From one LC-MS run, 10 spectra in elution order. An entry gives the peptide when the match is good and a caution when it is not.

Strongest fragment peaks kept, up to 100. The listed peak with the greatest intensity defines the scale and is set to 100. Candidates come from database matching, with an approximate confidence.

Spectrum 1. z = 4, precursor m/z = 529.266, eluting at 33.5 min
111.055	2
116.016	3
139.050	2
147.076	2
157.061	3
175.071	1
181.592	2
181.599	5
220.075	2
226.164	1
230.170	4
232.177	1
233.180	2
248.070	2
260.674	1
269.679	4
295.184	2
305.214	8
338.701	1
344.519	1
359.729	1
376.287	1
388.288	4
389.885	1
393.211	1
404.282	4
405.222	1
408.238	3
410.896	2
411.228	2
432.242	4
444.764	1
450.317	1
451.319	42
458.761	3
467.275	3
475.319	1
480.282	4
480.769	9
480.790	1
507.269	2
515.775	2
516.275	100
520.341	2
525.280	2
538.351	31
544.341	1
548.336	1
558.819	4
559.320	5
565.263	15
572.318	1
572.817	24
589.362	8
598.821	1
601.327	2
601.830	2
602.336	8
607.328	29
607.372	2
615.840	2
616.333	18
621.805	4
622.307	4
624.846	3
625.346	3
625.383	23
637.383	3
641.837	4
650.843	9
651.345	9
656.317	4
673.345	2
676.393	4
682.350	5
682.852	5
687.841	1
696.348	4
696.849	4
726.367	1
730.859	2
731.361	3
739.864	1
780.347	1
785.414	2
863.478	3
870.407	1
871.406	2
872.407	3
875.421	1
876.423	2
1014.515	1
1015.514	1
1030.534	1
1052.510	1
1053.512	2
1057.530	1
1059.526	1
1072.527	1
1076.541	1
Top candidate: [+304.2071]-VAS[+79.9663]RDTDLSC[+57.0215]SSK[+304.2071]
How sure: 0.85
Not ruled out: [+304.2071]-VASRDT[+79.9663]DLSC[+57.0215]SSK[+304.2071] (0.15)
Same sequence; the site is what is uncertain.
Modifications: a TMTpro tag on the N-terminus, phosphorylation on S3, carbamidomethylation on C10 and a TMTpro tag on K13; Calculated mass: 2113.0372 Da; Explained intensity: 61%; From protein: EH domain-binding protein 1-like protein 1 (Ehbp1l1, Q99MS7); Neutral mass: 2113.035 Da
Identified fragments, assuming the first:
mz,ion
147.08,int(SS-CO)
157.06,int(SS-H2O)
175.07,int(SS)
220.08,int(SC[+57.0215]-CO)
226.16,y1^2
248.07,int(SC[+57.0215])
260.67,y2-H2O^2
269.68,y2^2
305.21,whole tag
376.29,a1
393.21,y4^2
404.28,b1
408.24,b5-H3PO4^2
451.32,y1
458.76,b6-H3PO4^2
475.32,b2
516.28,b7-H3PO4^2
520.34,y2-H2O
538.35,y2
544.34,b3-H3PO4
565.26,b7^2
572.82,b8-H3PO4^2
607.37,y3-H2O
616.33,b9-H3PO4^2
621.81,b8^2
622.31,b8^2 iso1
625.38,y3
656.32,b9-H2O^2
696.35,b10-H3PO4^2
696.85,b10-H3PO4^2 iso1
739.86,b11-H3PO4^2
785.41,y4
1057.53,prec^2

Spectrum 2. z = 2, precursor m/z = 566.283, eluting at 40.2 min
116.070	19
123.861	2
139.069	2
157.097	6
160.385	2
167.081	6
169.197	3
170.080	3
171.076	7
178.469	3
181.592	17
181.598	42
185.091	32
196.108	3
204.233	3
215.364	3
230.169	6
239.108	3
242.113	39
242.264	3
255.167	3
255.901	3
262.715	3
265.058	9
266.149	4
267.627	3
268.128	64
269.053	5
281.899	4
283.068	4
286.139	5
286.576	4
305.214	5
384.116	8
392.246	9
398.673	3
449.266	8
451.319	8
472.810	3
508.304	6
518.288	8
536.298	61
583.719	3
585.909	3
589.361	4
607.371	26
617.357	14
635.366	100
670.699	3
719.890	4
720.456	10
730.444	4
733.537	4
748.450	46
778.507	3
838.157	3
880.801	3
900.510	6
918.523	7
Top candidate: [+304.2071]-SGSVLTS[+79.9663]P
How sure: 0.99
Not ruled out: -
Modifications: a TMTpro tag on the N-terminus and phosphorylation on S7; Calculated mass: 1130.5545 Da; Explained intensity: 57%; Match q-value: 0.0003; From protein: Protein FAM76B (Fam76b, Q80XP8); Neutral mass: 1130.551 Da
Identified fragments:
mz,ion
116.07,y1
185.09,y2-H3PO4
265.06,y2-H2O
269.05,int(TS[+79.9663])
283.07,y2
286.14,y3-H3PO4
305.21,whole tag
384.12,y3
392.25,b1
449.27,b2
508.30,a3
518.29,b3-H2O
536.30,b3
607.37,a4
617.36,b4-H2O
635.37,b4
720.46,a5
730.44,b5-H2O
748.45,b5
918.52,b7-H3PO4

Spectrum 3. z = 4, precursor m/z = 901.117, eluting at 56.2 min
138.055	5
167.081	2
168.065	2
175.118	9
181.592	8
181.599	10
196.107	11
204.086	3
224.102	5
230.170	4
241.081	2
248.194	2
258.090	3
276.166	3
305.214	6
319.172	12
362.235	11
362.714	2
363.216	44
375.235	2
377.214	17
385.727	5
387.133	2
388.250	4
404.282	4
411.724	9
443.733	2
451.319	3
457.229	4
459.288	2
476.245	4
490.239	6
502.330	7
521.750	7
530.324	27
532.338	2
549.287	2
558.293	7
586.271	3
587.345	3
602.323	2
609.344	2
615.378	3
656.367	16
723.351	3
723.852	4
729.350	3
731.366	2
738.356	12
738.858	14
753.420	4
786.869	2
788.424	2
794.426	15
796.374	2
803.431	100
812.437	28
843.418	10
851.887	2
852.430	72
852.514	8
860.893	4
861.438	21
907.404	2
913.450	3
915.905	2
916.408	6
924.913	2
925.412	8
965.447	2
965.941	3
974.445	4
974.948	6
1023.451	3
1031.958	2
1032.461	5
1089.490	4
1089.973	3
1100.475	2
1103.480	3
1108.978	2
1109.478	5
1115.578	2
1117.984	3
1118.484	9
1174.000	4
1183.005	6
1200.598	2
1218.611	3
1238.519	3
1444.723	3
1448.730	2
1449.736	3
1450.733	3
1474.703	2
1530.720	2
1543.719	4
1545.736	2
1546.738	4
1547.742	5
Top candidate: [+304.2071]-GPAGS[+79.9663]PC[+57.0215]EEGDDVEEDGTSDLRDEASS[+79.9663]VTR
How sure: 0.50
Not ruled out: [+304.2071]-GPAGS[+79.9663]PC[+57.0215]EEGDDVEEDGTSDLRDEAS[+79.9663]SVTR (0.45)
Same sequence; the site is what is uncertain.
From protein: Zinc finger CCCH domain-containing protein 18 (Zc3h18, Q0P678); Neutral mass: 3600.439 Da
Identified fragments, assuming the first:
mz,ion
175.12,y1
276.17,y2
305.21,whole tag
362.24,b1
375.24,y3
459.29,b2
502.33,a3
530.32,b3
558.29,y10-H3PO4^2
587.35,b4
602.32,y6-H3PO4
656.37,b5-H3PO4
731.37,y7-H3PO4
738.36,y14-H3PO4^2
738.86,y14-H3PO4^2 iso1
753.42,b6-H3PO4
913.45,b7-H3PO4
924.91,y17-H3PO4^2
974.45,y18-H3PO4^2
974.95,y18-H3PO4^2 iso1
1031.96,y19-H3PO4^2
1100.48,y9
1115.58,y10-H3PO4
1117.98,y21-H3PO4^2

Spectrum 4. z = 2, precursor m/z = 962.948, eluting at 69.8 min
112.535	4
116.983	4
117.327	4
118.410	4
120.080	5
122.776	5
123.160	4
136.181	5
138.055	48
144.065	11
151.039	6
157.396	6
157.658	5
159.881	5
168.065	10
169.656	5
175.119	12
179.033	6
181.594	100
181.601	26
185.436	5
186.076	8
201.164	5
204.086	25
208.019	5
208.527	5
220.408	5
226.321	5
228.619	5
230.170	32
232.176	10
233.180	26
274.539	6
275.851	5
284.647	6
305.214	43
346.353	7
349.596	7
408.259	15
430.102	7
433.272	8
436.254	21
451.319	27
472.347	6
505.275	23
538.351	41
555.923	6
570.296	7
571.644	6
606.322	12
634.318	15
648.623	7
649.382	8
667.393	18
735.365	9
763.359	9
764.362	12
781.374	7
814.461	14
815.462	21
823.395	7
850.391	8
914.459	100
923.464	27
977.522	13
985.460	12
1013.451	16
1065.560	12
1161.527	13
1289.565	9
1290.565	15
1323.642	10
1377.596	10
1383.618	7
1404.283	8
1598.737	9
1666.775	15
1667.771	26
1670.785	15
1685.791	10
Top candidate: [+304.2071]-MS[+79.9663]EESYFESK[+304.2071]
How sure: 0.70
Not ruled out: [+304.2071]-MSEES[+79.9663]YFESK[+304.2071] (0.25)
Same sequence; the site is what is uncertain.
From protein: Isoform ZAKbeta of Mitogen-activated protein kinase kinase kinase 20 (Map3k20, Q9ESL4-2); Neutral mass: 1923.881 Da
Identified fragments, assuming the first:
mz,ion
120.08,immonium F
305.21,whole tag
408.26,a1
436.25,b1
451.32,y1
505.28,b2-H3PO4
538.35,y2
634.32,b3-H3PO4
649.38,y3-H2O
667.39,y3
763.36,b4-H3PO4
814.46,y4
850.39,b5-H3PO4
977.52,y5
1013.45,b6-H3PO4
1289.57,b8-H3PO4

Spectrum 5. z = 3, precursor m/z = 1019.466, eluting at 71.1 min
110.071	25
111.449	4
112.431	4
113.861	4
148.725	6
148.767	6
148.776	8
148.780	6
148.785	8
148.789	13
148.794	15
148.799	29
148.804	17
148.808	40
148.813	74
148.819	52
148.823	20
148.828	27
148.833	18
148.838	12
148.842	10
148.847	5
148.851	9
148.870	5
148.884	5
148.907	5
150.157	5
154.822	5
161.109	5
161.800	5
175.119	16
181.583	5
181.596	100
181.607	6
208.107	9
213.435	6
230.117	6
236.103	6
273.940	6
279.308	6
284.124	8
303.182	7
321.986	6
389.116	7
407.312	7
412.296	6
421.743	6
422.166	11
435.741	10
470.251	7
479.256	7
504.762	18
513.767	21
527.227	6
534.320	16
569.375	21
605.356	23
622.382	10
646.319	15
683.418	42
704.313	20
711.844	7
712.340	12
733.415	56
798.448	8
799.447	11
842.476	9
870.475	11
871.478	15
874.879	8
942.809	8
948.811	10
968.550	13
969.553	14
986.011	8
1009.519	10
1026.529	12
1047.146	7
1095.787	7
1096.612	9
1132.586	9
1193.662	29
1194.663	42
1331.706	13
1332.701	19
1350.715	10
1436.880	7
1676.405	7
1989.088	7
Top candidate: [+304.2071]-TQAQHSS[+79.9663]PGEMASS[+79.9663]PQGLDNPALLR
How sure: 0.50
Not ruled out: [+304.2071]-TQAQHS[+79.9663]SPGEMASS[+79.9663]PQGLDNPALLR (0.30); [+304.2071]-TQAQHSS[+79.9663]PGEMAS[+79.9663]SPQGLDNPALLR (0.10); [+304.2071]-TQAQHS[+79.9663]SPGEMAS[+79.9663]SPQGLDNPALLR (0.05)
Same sequence; the site is what is uncertain.
From protein: Protein DDI1 homolog 2 (Ddi2, A2ADY9); Neutral mass: 3055.376 Da
Identified fragments, assuming the first:
mz,ion
110.07,immonium H
175.12,y1
284.12,int(PGE)
435.74,b5^2
470.25,b6-H2O^2
479.26,b6^2
513.77,b7-H3PO4^2
534.32,b2
569.38,y5
605.36,b3
683.42,y6
704.31,b10^2
733.42,b4
798.45,y7
842.48,a5
870.48,b5
968.55,y9
969.55,y9 iso1
1026.53,b7-H3PO4
1096.61,y10
1193.66,y11
1194.66,y11 iso1

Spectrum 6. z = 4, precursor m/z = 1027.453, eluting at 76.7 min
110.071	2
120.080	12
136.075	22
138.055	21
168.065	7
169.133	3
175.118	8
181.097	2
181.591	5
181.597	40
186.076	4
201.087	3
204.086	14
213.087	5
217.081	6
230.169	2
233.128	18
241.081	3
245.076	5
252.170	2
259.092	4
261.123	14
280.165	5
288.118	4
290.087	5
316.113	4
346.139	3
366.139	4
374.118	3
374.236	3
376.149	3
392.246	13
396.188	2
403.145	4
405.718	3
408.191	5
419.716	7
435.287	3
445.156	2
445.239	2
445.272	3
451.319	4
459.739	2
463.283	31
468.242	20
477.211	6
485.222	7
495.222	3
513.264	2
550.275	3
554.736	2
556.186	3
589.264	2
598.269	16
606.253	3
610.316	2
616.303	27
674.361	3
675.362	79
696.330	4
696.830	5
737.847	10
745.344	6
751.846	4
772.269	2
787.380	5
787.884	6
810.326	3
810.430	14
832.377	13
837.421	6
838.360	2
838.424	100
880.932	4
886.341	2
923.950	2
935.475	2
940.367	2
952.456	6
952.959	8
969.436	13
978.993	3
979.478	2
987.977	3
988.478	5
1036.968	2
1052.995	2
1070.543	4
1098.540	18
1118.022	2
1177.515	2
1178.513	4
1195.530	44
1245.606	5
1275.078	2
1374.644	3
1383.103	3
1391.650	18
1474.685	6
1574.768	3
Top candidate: [+304.2071]-SAPDYPYFSEADEEEAGSSVVT[+79.9663]PVPEHSEPSQER
How sure: 0.99
Not ruled out: -
Modifications: a TMTpro tag on the N-terminus and phosphorylation on T22; Calculated mass: 4105.7915 Da; Explained intensity: 73%; From protein: Cardiomyopathy-associated protein 5 (Cmya5, E9QLJ0); Neutral mass: 4105.783 Da
Identified fragments:
mz,ion
110.07,immonium H
120.08,immonium F
136.08,immonium Y
175.12,y1
201.09,int(EA)
213.09,int(PD)
217.08,int(SE)
233.13,int(YP-CO)
241.08,int(EE-H2O)
245.08,int(DE)
259.09,int(EE)
261.12,int(YP)
288.12,int(SEA)
316.11,int(EAD)
374.12,int(DEE)
376.15,int(PDY)
392.25,b1
403.15,int(SEAD)
408.19,int(PYF)
435.29,a2
445.16,int(EADE)
445.27,b2-H2O
463.28,b2
477.21,int(VVT[+79.9663]P)
485.22,y8^2
495.22,int(PYFS)
589.26,y10-H2O^2
598.27,y10^2
616.30,y5
675.36,b4
696.33,y12^2
696.83,y12^2 iso1
737.85,y13-H3PO4^2
745.34,y6
787.38,y14-H3PO4^2
787.88,y14-H3PO4^2 iso1
810.43,a5
832.38,y7
838.42,b5
923.95,y17-H3PO4^2
935.48,b6
952.46,y18-H3PO4^2
952.96,y18-H3PO4^2 iso1
969.44,y8
987.98,y19-H3PO4^2
988.48,y19-H3PO4^2 iso1
1036.97,y19^2
1070.54,a7
1098.54,b7
1177.52,y10-H2O
1178.51,y10-NH3
1195.53,y10
1245.61,b8
1391.65,y12
1474.69,y13-H3PO4

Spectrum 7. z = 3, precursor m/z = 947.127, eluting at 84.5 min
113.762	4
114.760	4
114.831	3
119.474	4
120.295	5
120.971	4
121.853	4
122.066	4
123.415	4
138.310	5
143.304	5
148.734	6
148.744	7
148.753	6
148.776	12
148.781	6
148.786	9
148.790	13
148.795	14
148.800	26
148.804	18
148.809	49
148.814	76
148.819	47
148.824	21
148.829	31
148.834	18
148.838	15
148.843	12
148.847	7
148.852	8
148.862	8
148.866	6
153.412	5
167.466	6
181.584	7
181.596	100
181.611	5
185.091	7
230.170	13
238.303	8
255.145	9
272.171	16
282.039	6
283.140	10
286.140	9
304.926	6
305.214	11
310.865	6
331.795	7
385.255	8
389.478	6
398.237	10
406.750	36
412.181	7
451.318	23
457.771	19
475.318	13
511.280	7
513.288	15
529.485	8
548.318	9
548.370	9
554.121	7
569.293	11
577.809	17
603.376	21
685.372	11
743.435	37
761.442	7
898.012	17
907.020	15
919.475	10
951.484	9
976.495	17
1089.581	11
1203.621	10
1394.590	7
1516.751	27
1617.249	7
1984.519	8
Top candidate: [+304.2071]-GLQAS[+79.9663]PGQEAPSENLGSFHYLPR
How sure: 0.99
Not ruled out: -
Modifications: a TMTpro tag on the N-terminus and phosphorylation on S5; Calculated mass: 2838.3663 Da; Explained intensity: 19%; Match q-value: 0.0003; From protein: DNA excision repair protein ERCC-6-like (Ercc6l, Q8BHK9); Neutral mass: 2838.359 Da
Identified fragments:
mz,ion
255.15,y2-NH3
272.17,y2
305.21,whole tag
385.26,y3
475.32,b2
548.32,y4
603.38,b3
685.37,y5
743.44,b5-H3PO4
919.48,y7
976.50,y8
1089.58,y9
1203.62,y10
1516.75,y13

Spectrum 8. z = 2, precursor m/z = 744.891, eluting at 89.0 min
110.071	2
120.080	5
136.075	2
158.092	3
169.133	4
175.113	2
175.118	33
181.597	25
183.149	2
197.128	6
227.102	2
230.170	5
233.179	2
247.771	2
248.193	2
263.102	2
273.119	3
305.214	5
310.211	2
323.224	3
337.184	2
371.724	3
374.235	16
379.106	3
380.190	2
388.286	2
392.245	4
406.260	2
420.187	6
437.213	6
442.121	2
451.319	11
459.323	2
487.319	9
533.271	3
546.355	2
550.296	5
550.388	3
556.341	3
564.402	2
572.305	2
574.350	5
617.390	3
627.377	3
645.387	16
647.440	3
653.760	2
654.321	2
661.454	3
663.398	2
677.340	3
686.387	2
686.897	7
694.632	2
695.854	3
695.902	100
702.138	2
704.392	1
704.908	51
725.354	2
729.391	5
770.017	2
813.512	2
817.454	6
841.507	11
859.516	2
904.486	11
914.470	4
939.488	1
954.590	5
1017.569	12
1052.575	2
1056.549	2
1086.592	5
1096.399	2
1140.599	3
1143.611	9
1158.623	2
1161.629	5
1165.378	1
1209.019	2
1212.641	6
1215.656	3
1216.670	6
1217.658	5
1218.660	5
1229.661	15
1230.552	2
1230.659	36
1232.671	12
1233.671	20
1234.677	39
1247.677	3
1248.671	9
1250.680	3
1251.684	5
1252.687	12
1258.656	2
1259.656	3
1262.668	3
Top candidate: [+304.2071]-S[+79.9663]ISAPVIFDR
How sure: 0.99
Not ruled out: -
Modifications: a TMTpro tag on the N-terminus and phosphorylation on S1; Calculated mass: 1487.7710 Da; Explained intensity: 38%; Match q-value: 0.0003; From protein: Sorting nexin-2 (Snx2, Q9CWK8); Neutral mass: 1487.767 Da
Identified fragments:
mz,ion
120.08,immonium F
158.09,y1-NH3
175.12,y1
273.12,y2-NH3
305.21,whole tag
310.21,int(PVI)
420.19,y3-NH3
437.21,y3
487.32,b2-H3PO4
533.27,y4-NH3
550.30,y4
572.31,int(PVIFD)
574.35,b3-H3PO4
645.39,b4-H3PO4
654.32,b3-H2O
695.90,prec-H3PO4^2
725.35,b4-H2O
729.39,y6-NH3
817.45,y7
841.51,b6-H3PO4
904.49,y8
939.49,b6
954.59,b7-H3PO4
1017.57,y9
1052.58,b7

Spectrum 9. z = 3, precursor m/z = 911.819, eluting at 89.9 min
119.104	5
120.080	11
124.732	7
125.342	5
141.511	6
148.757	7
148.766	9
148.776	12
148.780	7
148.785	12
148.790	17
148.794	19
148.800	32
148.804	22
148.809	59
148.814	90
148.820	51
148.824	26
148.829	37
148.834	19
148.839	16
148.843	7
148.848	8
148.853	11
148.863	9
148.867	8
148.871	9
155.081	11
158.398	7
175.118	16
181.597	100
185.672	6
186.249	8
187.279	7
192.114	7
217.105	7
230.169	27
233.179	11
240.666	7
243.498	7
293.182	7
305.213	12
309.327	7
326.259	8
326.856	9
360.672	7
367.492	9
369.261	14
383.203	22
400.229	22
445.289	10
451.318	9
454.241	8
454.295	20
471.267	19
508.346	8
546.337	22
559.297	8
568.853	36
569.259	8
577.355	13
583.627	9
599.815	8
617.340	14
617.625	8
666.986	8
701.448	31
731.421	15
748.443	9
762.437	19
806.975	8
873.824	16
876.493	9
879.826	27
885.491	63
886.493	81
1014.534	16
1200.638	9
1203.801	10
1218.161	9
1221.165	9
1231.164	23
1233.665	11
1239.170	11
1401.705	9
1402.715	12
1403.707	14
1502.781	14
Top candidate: [+304.2071]-K[+304.2071]TS[+79.9663]LDVSNSVEPGFLAPGAR
How sure: 0.85
Not ruled out: [+304.2071]-K[+304.2071]T[+79.9663]SLDVSNSVEPGFLAPGAR (0.10)
Same sequence; the site is what is uncertain.
Modifications: a TMTpro tag on the N-terminus, a TMTpro tag on K1 and phosphorylation on S3; Calculated mass: 2732.4395 Da; Explained intensity: 21%; From protein: Neuron navigator 1 (Nav1, Q8CH77); Neutral mass: 2732.435 Da
Identified fragments, assuming the first:
mz,ion
120.08,immonium F
175.12,y1
305.21,whole tag
369.26,b1^2
383.20,y4-NH3
400.23,y4
454.24,y5-NH3
454.30,b3-H3PO4^2
471.27,y5
617.34,b5^2
731.42,y7
885.49,y9
1014.53,y10
1200.64,y12
1233.67,b5
1401.71,y14
1402.72,y14 iso1
1403.71,y14 iso2

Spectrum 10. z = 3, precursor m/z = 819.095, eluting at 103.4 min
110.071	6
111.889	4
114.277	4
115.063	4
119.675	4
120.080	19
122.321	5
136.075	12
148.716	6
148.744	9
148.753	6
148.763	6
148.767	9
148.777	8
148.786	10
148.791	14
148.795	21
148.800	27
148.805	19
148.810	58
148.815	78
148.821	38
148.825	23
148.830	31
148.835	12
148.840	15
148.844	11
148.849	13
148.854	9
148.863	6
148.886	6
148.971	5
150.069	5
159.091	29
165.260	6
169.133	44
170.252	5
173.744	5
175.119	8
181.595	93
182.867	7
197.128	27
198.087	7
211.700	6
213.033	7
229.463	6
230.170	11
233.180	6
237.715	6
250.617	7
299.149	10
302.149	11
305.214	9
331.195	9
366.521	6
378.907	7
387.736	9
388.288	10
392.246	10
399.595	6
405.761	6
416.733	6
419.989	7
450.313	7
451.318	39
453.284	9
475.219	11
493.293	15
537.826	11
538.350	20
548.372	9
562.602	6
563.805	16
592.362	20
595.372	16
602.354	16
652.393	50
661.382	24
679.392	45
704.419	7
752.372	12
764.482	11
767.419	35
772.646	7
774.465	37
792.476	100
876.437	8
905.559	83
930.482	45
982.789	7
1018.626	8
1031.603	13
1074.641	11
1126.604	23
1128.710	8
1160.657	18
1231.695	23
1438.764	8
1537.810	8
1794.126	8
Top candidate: [+304.2071]-STVSLIWS[+79.9663]APVYDGGSK[+304.2071]
How sure: 0.99
Not ruled out: -
Modifications: a TMTpro tag on the N-terminus, phosphorylation on S8 and a TMTpro tag on K17; Calculated mass: 2454.2693 Da; Explained intensity: 41%; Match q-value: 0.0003; From protein: Titin (Ttn, A2ASS6); Neutral mass: 2454.263 Da
Identified fragments:
mz,ion
136.08,immonium Y
159.09,immonium W
305.21,whole tag
392.25,b1
451.32,y1
475.22,int(PVYD)
493.29,b2
538.35,y2
563.81,y8^2
592.36,b3
595.37,y3
652.39,y4
661.38,b4-H2O
679.39,b4
764.48,a5
767.42,y5
774.47,b5-H2O
792.48,b5
905.56,b6
930.48,y6
1126.60,y8
1160.66,b8-H3PO4
1231.70,b9-H3PO4

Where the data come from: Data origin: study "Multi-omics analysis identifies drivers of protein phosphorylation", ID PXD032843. The sample derives from Mus musculus. Recorded for this sample: strain: Collaborative Cross strains (mixed in multiplex); material: heart; treatment: fasted 6 hours; extract: Fe-NTA phosphopeptide enrichment; multiplexed samples: male and female mice of 58 Collaborative Cross strains plus pooled reference. Enzyme: trypsin. MS/MS fragmentation: HCD.